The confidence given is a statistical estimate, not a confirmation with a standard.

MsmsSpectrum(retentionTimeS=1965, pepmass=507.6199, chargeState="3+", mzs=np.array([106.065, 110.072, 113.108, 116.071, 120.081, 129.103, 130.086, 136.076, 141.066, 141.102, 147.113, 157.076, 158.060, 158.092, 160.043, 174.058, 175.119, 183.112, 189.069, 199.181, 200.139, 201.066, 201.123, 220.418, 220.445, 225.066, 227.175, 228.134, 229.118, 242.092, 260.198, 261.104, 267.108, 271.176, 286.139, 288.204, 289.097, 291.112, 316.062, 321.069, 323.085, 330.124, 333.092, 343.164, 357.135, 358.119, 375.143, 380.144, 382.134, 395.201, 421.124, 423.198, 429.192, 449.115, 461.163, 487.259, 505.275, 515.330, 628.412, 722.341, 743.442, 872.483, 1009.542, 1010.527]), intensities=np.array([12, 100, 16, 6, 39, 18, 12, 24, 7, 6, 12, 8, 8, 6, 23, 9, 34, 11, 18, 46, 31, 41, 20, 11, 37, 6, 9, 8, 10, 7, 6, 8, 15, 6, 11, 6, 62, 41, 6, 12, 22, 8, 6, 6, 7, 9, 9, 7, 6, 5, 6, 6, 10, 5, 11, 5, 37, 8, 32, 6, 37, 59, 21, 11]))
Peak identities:
175.119	y1+
288.204	y2+
515.330	y4+
628.412	y5+
743.442	y6+
872.483	y7+
1009.542	y8+
505.275	y8++
227.175	b2+
158.092	y1-NH3+
271.176	y2-NH3+
199.181	a2+
286.139	int LDG
382.134	int HED
423.198	int DGLH
110.072	Imm-H
Sequences that fit:
1. LLDGLHEDLNLIR (99%)
Chemical formula: C67H113N19O21
Precursor error: +1.3 ppm
Intensity explained: 38%
Backbone bonds with an ion: 8 of 12
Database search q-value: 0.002
Source protein: Ubiquitin carboxyl-terminal hydrolase 2, putative (PF3D7_0516700, Q8I3U1)
Location: 413-425
Precursor neutral mass: 1519.838 Da
Cleavage: one end was not made by the enzyme
Order taken from the database: D3-L5, N10-L11

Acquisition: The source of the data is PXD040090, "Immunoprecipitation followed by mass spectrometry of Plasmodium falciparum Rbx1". Source species: Plasmodium falciparum 3D7. Sample conditions: genotype: episomal PfRbx1-myc expression; treatment: Myc-Trap immunoprecipitation; extract: anti-Myc immunoprecipitate eluate. The protease used was trypsin. Data were collected with HCD fragmentation on Q Exactive HF.